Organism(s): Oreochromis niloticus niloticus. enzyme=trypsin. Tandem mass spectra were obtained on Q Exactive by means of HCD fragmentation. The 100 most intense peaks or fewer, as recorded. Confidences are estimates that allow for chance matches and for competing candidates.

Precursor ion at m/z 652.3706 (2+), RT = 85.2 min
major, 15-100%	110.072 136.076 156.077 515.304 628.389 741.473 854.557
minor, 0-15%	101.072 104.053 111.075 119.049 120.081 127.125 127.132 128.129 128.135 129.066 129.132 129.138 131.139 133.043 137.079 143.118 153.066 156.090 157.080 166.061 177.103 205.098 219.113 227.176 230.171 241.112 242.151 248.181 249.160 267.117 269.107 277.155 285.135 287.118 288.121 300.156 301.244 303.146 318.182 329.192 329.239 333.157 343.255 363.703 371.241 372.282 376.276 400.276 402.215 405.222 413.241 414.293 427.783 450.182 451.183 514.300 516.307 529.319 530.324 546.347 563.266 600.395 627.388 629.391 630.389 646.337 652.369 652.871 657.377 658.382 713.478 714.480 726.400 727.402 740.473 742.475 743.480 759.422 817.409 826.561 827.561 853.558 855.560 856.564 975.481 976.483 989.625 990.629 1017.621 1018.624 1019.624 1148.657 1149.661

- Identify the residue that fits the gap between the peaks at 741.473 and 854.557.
  Spacing 113.084 -> leucine or isoleucine (L/I), residue mass 113.084.

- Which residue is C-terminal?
  Histidine [H].

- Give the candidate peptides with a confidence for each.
  [+229.1629]-VADLLLYMH (confidence 99%)

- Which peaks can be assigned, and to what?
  [(104.053, "imm(M)"), (110.072, "imm(H)"), (111.075, "imm(H) M+1"), (127.125, "reporter ion"), (127.132, "reporter ion"), (128.129, "reporter ion"), (128.135, "reporter ion"), (129.132, "reporter ion"), (129.138, "reporter ion"), (131.139, "reporter ion"), (136.076, "imm(Y)"), (137.079, "imm(Y) M+1"), (156.077, "y1"), (157.080, "y1 M+1"), (227.176, "int. LL"), (230.171, "whole tag"), (249.160, "int. LY-CO"), (269.107, "y2-H2O"), (277.155, "int. LY"), (287.118, "y2"), (288.121, "y2 M+1"), (300.156, "int. ADL"), (301.244, "a1"), (329.239, "b1"), (372.282, "a2"), (400.276, "b2"), (413.241, "int. ADLL"), (450.182, "y3"), (451.183, "y3 M+1"), (515.304, "b3"), (516.307, "b3 M+1"), (563.266, "y4"), (600.395, "a4"), (628.389, "b4"), (629.391, "b4 M+1"), (630.389, "b4 M+2"), (652.369, "parent²⁺"), (652.871, "parent²⁺ M+1"), (713.478, "a5"), (714.480, "a5 M+1"), (741.473, "b5"), (742.475, "b5 M+1"), (743.480, "b5 M+2"), (826.561, "a6"), (827.561, "a6 M+1"), (854.557, "b6"), (855.560, "b6 M+1"), (856.564, "b6 M+2"), (989.625, "a7"), (990.629, "a7 M+1"), (1017.621, "b7"), (1018.624, "b7 M+1"), (1019.624, "b7 M+2"), (1148.657, "b8"), (1149.661, "b8 M+1")]

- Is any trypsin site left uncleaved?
  The peptide contains none.